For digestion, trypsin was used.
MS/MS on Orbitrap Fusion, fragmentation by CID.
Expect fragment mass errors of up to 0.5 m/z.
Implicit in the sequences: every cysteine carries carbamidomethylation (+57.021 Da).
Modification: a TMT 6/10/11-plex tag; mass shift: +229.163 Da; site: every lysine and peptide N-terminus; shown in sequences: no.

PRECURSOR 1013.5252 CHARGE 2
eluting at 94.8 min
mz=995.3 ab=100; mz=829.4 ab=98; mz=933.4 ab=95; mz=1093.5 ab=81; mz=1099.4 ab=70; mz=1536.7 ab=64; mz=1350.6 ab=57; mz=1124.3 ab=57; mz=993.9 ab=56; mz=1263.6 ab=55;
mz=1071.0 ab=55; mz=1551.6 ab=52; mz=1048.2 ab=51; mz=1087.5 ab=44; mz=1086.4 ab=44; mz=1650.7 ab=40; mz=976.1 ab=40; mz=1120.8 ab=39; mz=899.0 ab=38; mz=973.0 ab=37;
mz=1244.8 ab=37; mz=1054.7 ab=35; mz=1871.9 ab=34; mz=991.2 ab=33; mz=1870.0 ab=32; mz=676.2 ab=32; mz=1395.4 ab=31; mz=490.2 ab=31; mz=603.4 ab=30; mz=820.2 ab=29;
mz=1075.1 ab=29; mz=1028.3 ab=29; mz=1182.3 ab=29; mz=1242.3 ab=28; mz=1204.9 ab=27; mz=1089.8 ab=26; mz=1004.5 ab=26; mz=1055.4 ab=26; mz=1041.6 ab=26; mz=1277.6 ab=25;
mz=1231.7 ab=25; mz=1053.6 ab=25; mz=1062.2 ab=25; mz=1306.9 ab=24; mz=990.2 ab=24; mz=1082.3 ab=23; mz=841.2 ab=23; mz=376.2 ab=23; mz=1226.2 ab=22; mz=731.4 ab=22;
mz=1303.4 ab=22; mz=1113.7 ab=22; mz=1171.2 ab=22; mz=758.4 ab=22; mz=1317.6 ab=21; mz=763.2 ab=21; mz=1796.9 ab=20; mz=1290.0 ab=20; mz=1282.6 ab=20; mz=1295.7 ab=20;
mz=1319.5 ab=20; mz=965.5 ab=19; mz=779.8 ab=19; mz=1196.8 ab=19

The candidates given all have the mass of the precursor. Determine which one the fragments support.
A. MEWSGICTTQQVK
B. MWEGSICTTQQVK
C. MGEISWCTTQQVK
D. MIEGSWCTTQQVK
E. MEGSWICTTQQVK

The answer is A, MEWSGICTTQQVK. Compare the matched b and y ions: 15 for A, 11 for B, 8 for C, 8 for D and 11 for E.

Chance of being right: 99%
Fragment annotation:
ion	m/z
y1	376.2
b2	490.2
y3	603.4
b3	676.2
y4	731.4
b4	763.2
b5	820.2
y6 or b6	933.4
prec-H2O^2	1004.5
y7 or b7	1093.5
y9	1263.6
b9-H2O	1277.6
b9	1295.7
y10	1350.6
y11	1536.7
b11	1551.6
b12	1650.7